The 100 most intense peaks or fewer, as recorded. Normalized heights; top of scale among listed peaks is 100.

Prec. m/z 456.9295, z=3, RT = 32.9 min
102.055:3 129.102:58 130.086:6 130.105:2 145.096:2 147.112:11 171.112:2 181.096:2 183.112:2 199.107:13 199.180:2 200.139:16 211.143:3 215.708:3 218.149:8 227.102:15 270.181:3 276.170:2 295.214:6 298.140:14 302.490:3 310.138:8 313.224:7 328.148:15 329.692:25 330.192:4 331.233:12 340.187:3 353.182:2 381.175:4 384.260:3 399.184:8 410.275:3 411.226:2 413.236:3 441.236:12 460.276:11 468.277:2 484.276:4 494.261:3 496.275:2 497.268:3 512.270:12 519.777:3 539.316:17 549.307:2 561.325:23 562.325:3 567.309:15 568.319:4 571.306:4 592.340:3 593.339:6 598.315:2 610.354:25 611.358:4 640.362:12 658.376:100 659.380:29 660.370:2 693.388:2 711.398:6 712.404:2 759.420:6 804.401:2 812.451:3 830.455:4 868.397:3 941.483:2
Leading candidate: unassigned

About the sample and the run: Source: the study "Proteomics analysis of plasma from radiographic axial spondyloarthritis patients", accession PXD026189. Species sampled: Homo sapiens. Plasma proteomics of biologic-naive axial spondyloarthritis patients before and during treatment with the TNF inhibitor adalimumab, sampled at baseline, day 3-5, week 2 and week 14. Patients were classified as responders or non-responders by ASAS20 at week 14 to find markers of treatment effect and response. Sample conditions: material: depleted plasma; treatment: adalimumab; clinical group: axial spondyloarthritis, responder. Enzyme: trypsin. Note that the instrument was Q Exactive HF.